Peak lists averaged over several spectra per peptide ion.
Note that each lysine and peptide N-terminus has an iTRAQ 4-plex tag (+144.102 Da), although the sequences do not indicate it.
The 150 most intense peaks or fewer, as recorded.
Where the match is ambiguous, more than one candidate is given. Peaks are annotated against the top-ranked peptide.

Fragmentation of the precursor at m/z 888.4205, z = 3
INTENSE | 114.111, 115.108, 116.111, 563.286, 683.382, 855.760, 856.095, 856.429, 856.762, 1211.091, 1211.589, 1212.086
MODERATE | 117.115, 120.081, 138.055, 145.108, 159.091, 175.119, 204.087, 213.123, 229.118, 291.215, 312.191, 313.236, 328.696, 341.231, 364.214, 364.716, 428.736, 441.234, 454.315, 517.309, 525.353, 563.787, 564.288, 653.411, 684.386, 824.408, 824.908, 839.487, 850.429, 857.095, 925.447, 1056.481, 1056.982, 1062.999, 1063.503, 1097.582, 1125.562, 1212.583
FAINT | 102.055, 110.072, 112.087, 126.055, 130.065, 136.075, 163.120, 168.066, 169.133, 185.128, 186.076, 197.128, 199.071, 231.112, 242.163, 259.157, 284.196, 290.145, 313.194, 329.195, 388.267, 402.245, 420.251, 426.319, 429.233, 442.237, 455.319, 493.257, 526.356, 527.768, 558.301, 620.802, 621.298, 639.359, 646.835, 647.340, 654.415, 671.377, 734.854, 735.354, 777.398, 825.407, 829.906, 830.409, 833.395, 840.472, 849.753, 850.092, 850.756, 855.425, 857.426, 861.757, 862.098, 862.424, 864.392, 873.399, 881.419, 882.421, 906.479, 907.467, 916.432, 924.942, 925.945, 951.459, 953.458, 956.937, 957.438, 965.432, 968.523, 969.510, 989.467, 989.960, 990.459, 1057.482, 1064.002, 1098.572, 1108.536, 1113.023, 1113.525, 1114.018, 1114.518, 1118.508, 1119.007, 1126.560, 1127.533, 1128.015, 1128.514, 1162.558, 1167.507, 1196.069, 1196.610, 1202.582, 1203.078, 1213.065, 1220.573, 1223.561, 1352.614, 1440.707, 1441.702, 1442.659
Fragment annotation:
102.055	immonium E
112.087	immonium R-NH3
114.111	reporter ion
115.108	reporter ion
116.111	reporter ion
117.115	reporter ion
145.108	whole tag
159.091	immonium W
175.119	y1
185.128	internal-IA
229.118	internal-EV
242.163	b1
284.196	internal-VIA
290.145	y2
313.236	a2
328.696	y5++
329.195	y5++ isotope
341.231	b2
364.214	y6++
364.716	y6++ isotope
426.319	a3
428.736	y7++
429.233	y7++ isotope
454.315	b3
455.319	b3 isotope
493.257	y8++
525.353	b4
526.356	b4 isotope
527.768	y9-H3PO4++
563.286	y10-H3PO4++
563.787	y10-H3PO4++ isotope
564.288	y10-H3PO4++ 2nd isotope
620.802	y11-H3PO4++
621.298	y11-H3PO4++ isotope
639.359	y5-NH3
653.411	b5
654.415	b5 isotope
734.854	y13-H3PO4++
735.354	y13-H3PO4++ isotope
839.487	b6
855.760	precursor-H3PO4+++
856.095	precursor-H3PO4+++ isotope
856.429	precursor-H3PO4+++ 2nd isotope
856.762	precursor-H3PO4+++ 3rd isotope
956.937	y16-H3PO4++
957.438	y16-H3PO4++ isotope
968.523	b7
969.510	b7 isotope
1056.481	y18-H3PO4++
1056.982	y18-H3PO4++ isotope
1057.482	y18-H3PO4++ 2nd isotope
1097.582	b8
1098.572	b8 isotope
1113.023	y19-H3PO4++
1113.525	y19-H3PO4++ isotope
1114.018	y19-H3PO4++ 2nd isotope
1114.518	y19-H3PO4++ 3rd isotope
1125.562	y10-H3PO4
1126.560	y10-H3PO4 isotope
1162.558	y20-H3PO4++
1196.069	b20-H3PO4++
1223.561	y10
1440.707	b11
1441.702	b11 isotope
Candidates:
1. PVIAQWEEVEDAS[Phospho]EEAPLRDR	confident, 99%
Molecular formula: C109[13C]3H176N30[15N]O42P
Calculated mass: 2662.2398 Da
Bond coverage: 15 of 20
Order not fixed by the main ion series: V9-D11, A12-S13, P17-R19

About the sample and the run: The sample is from Mus musculus. The fragments were produced by HCD.